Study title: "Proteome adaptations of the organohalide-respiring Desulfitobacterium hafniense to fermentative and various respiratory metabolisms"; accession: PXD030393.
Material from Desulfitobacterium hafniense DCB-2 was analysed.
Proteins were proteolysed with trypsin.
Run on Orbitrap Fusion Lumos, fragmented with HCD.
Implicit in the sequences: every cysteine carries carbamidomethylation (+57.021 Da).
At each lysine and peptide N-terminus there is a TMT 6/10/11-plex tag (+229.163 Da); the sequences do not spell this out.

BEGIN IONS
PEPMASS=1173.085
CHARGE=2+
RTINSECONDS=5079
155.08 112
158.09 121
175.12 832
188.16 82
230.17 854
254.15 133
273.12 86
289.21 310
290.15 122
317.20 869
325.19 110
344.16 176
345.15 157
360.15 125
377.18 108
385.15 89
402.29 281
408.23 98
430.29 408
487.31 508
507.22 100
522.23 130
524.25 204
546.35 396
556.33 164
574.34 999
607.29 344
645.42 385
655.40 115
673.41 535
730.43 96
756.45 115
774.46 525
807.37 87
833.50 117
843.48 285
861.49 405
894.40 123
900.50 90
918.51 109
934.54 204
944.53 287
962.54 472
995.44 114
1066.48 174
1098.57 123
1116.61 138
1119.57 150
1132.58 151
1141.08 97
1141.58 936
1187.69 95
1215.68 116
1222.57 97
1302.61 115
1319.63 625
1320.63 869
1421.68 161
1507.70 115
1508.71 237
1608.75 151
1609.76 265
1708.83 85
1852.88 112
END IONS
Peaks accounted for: 175.12 y1, 290.15 y2, 377.18 y3, 524.25 y4, 317.20 b1, 430.29 b2, 487.31 b3, 574.34 b4, 673.41 b5, 774.46 b6, 861.49 b7, 962.54 b8, 1116.61 b10, 1215.68 b11, 158.09 y1-NH3, 273.12 y2-NH3, 360.15 y3-NH3, 507.22 y4-NH3, 607.29 y5-CH4SO, 807.37 y7-CH4SO, 894.40 y8-CH4SO, 995.44 y9-CH4SO, 1066.48 y10-CH4SO, 1222.57 y12-CH4SO, 1319.63 y13-CH4SO, 1507.70 y15-CH4SO, 1608.75 y16-CH4SO, 556.33 b4-H2O, 655.40 b5-H2O, 756.45 b6-H2O, 843.48 b7-H2O, 944.53 b8-H2O, 289.21 a1, 402.29 a2, 546.35 a4, 645.42 a5, 833.50 a7, 934.54 a8, 1187.69 a11, 1141.08 prec-CH4SO(2+), 155.08 int(PG), 254.15 int(PGV), 325.19 int(PGVA), 230.17 cleaved tag, 1320.63 y13-CH4SO 13C, 1609.76 y16-CH4SO 13C
Top candidate: SLGSVTSTPGVATSAEM[+15.9949]FSDR
How sure: probable, 95%
PTMs: oxidation on M17
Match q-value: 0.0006
From protein: Extracellular ligand-binding receptor (Dhaf_4926, B8G0I4)
Position in protein: 114-134
Protein's organism: Desulfitobacterium hafniense
Residues whose order the peaks leave open: P9-G10, A12-M17